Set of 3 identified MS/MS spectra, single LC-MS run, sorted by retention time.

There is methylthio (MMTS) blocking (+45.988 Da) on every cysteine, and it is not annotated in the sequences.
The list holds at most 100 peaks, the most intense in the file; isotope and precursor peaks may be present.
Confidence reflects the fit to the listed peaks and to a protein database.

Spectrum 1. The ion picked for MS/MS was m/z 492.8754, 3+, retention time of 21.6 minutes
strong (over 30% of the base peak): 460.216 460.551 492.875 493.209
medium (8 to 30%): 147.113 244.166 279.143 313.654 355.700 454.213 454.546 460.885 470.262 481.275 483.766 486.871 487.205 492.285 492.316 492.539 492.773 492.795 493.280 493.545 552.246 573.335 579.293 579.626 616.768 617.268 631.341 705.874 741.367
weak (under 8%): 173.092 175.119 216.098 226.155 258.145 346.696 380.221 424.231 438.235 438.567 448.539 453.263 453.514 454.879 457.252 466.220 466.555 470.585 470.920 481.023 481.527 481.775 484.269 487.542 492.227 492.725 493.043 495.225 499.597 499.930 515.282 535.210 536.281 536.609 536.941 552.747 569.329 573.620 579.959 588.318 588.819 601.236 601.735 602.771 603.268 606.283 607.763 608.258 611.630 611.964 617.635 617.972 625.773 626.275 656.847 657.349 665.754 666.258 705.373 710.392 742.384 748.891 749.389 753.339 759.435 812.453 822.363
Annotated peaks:
y1 +K: 147.11
y6: 753.34
b4^2: 279.14
b9^2: 601.24
b10^2 +E: 665.75
y2-18: 258.15
y7-98: 822.36
b5-98^2: 313.65
b8-98^2: 495.23
b8-18^2: 535.21
b9-98^2: 552.25
b10-98^2: 616.77
parent-98^3: 460.22
parent-18^3: 486.87
parent^3: 492.88
parent-98^3 isotope: 460.55
parent-98^3 2nd isotope: 460.89
parent-18^3 isotope: 487.21
parent-18^3 2nd isotope: 487.54
parent^3 isotope: 493.21
parent^3 2nd isotope: 493.55
b9-98^2 isotope: 552.75
b9^2 isotope: 601.74
b10-98^2 isotope: 617.27
b10^2 isotope: 666.26
ID: ERRDS[+79.9663]FSENEK
Assignment confidence: 98%

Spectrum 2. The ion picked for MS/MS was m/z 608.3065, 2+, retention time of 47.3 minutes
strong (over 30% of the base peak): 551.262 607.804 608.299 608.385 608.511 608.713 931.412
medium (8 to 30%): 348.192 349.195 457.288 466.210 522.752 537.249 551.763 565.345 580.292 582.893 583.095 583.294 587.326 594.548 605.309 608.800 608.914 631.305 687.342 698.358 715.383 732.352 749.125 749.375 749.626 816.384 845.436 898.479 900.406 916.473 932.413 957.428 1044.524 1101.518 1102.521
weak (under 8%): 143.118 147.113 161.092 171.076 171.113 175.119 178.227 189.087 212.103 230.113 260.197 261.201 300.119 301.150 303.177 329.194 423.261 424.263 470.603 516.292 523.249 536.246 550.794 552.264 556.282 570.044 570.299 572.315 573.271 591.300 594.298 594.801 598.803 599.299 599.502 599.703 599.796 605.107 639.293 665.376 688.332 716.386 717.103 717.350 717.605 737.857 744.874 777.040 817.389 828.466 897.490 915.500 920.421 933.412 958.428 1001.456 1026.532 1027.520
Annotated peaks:
y1 +R: 175.12
y3 +GP: 329.19
y4 +K: 457.29
y5 +D: 572.32
y6 +D: 687.34
y7 +E: 816.38
y8 +D: 931.41
y8^2: 466.21
y9^2 +I: 522.75
y10 +G: 1101.52
y10^2: 551.26
b2 +IG: 171.11
a2: 143.12
parent-18^2: 598.80
parent^2: 607.80
int. DKG: 301.15
y9^2 isotope: 523.25
y10^2 isotope: 551.76
y10^2 2nd isotope: 552.26
parent-18^2 isotope: 599.30
parent-18^2 2nd isotope: 599.80
y7 isotope: 817.39
y8 isotope: 932.41
y8 2nd isotope: 933.41
y10 isotope: 1102.52
ID: IGIDEDDKGPR as its M+1 isotope
Assignment confidence: 99%
Source protein: Bromodomain-containing protein 2 (Brd2, Q7JJ13) | Taxon: Mus musculus

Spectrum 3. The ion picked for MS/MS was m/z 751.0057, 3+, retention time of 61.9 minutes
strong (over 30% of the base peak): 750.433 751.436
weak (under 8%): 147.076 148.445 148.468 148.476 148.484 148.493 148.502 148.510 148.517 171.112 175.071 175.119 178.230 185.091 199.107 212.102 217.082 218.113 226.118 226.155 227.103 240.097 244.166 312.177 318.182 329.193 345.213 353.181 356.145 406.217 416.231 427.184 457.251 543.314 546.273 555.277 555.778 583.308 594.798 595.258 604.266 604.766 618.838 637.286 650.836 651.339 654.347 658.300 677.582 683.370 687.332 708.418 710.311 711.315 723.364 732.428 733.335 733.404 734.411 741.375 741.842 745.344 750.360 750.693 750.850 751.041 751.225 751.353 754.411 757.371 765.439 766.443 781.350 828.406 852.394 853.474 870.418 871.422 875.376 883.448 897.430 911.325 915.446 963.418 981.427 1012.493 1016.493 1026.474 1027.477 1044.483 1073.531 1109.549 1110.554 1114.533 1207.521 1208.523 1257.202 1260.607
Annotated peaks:
y2 +PK: 244.17
y3 +T: 345.21
y5 +PT: 543.31
y6 +S[+79.9663]: 710.31
y7 +A: 781.35
y9 +EA: 981.43
y11 +PE: 1207.52
y11^2: 604.27
b2 +SS: 175.07
b6: 658.30
b7 +V: 757.37
b8 +A: 828.41
b9 +S: 915.45
b10 +E: 1044.48
y2-18: 226.16
y7-98: 683.37
y8-98: 754.41
y9-98: 883.45
y9-18: 963.42
y10-98: 1012.49
y11-98: 1109.55
y11-98^2: 555.28
y11-18^2: 595.26
b9-18: 897.43
b10-18: 1026.47
a2: 147.08
a10: 1016.49
int. VA: 171.11
int. SP: 185.09
int. PT: 199.11
int. SE: 217.08
int. EP: 227.10
int. EPE: 356.15
int. PEEA: 427.18
int. PKEEV: 583.31
int. PKEEVA: 654.35
y11-98^2 isotope: 555.78
y11^2 isotope: 604.77
y6 isotope: 711.32
b10-18 isotope: 1027.48
y11-98 isotope: 1110.55
y11 isotope: 1208.52
ID: SSPKEEVASEPEEAAS[+79.9663]PTTPK
Assignment confidence: 98%
Source protein: Nucleolar protein 56 (Nop56, Q9D6Z1) | Taxon: Mus musculus

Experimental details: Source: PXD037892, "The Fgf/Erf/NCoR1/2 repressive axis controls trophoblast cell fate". Sample: Mus musculus. Conditions of this sample: strain: TSGFP trophoblast stem cell line; material: trophoblast stem cells; genotype: Tbl1x-3xFlag overexpression; treatment: PD0325901; dose: 3 µM; extract: anti-FLAG co-immunoprecipitation of nuclear extract, on-bead digest; method: Orbitrap Fusion Lumos. Protease used: trypsin. Tandem mass spectra were obtained by HCD.